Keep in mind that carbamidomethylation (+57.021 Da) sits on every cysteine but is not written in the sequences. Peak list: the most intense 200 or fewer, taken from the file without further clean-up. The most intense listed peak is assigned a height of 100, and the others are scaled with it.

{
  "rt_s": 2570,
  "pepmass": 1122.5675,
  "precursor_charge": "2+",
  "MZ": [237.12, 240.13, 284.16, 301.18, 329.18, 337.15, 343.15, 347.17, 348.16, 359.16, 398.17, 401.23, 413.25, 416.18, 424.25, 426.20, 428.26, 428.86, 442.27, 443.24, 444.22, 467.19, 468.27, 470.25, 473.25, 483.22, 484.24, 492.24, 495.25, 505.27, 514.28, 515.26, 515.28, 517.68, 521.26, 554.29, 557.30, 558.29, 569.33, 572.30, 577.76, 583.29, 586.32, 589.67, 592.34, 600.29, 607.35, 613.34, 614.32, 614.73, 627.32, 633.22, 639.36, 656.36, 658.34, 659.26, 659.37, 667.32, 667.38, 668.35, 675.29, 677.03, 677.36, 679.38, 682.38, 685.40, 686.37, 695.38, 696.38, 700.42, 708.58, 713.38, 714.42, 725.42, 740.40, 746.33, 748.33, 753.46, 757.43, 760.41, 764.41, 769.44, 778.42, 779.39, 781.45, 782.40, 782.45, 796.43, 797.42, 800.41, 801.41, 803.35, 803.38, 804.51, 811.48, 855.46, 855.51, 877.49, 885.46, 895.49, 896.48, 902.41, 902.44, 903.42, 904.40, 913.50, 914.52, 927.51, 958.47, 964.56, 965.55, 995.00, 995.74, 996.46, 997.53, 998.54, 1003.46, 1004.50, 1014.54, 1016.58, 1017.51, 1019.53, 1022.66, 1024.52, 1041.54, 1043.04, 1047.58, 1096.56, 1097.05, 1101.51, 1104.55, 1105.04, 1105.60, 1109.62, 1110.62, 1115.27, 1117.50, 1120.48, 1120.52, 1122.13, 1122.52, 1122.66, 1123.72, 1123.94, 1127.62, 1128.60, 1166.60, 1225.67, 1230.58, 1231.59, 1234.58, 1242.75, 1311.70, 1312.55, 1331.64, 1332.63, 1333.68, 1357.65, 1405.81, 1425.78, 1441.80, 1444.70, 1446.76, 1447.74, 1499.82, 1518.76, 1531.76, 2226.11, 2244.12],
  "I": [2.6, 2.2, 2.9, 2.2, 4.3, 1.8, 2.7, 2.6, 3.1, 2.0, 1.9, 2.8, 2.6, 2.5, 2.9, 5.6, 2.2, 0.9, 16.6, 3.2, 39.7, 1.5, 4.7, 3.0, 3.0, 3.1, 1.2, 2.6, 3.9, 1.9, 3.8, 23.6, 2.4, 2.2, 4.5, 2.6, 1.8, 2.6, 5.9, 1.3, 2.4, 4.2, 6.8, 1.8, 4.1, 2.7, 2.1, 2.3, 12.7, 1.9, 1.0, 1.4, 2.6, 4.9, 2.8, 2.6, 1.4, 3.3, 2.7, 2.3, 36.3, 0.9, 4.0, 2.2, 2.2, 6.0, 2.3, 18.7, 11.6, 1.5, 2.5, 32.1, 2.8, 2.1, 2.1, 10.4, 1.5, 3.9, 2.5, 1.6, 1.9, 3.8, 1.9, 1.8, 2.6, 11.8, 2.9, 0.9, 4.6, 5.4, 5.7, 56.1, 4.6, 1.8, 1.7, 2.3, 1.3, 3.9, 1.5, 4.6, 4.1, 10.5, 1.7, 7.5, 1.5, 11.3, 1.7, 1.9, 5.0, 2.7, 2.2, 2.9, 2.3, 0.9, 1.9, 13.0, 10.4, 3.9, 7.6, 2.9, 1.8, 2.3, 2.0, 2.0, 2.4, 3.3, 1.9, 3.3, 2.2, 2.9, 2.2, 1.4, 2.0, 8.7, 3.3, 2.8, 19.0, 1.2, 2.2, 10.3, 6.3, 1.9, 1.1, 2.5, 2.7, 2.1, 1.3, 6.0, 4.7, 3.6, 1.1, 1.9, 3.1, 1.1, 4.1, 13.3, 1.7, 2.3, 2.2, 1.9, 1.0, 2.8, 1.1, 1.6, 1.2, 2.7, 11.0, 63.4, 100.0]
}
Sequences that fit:
1) GSIALN[Deamidated]GVSLTLNTVGACAPDGR: 0.98
Mods: deamidation on N6; Elemental formula: C93H158N28O34S; Calculated mass: 2243.1216 Da; Error: -0.5 ppm; Explained intensity: 56%; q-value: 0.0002; From protein: Riboflavin synthase (CCNA_00930, A0A0H3C6P4); Taxon: Caulobacter vibrioides; Neutral mass: 2243.120 Da
Annotation: prec = 2244.12, y8 = 803.35, y4 = 444.22, y6 = 675.29, b8 = 713.38, y5 = 515.26, y11 = 1117.50, b8-H2O = 695.38, b5 = 442.27, b7 = 614.32, b9-H2O = 782.40, b8-H2O iso1 = 696.38, b10 = 913.50, y15 = 1531.76, y9 = 902.41, y7 = 746.33, y10 = 1003.46, b12-H2O = 1109.62, b11 = 1014.54, y9 iso1 = 903.42, a7 = 586.32, y4-H2O = 426.20, b9 = 800.41, y19++ = 958.47, y12 = 1230.58, b10-H2O = 895.49, b4 = 329.18, b10-NH3 = 896.48, y13 = 1331.64, y12 iso1 = 1231.59, b12-H2O iso1 = 1110.62, b5-H2O = 424.25, y14 = 1444.70, b12 = 1127.62, y3 = 347.17, y21-H2O++ = 1041.54, a4 = 301.18, internal-N[Deamidated]GVS = 359.16, b11-NH3 = 997.53, b6 = 557.30, b15 = 1441.80

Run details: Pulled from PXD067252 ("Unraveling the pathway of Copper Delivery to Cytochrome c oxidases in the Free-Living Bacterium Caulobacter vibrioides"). The sample under study is from Caulobacter vibrioides NA1000. Conditions of this sample: strain: NA1000; material: whole cells. Digest: trypsin. MS/MS acquired on timsTOF Pro.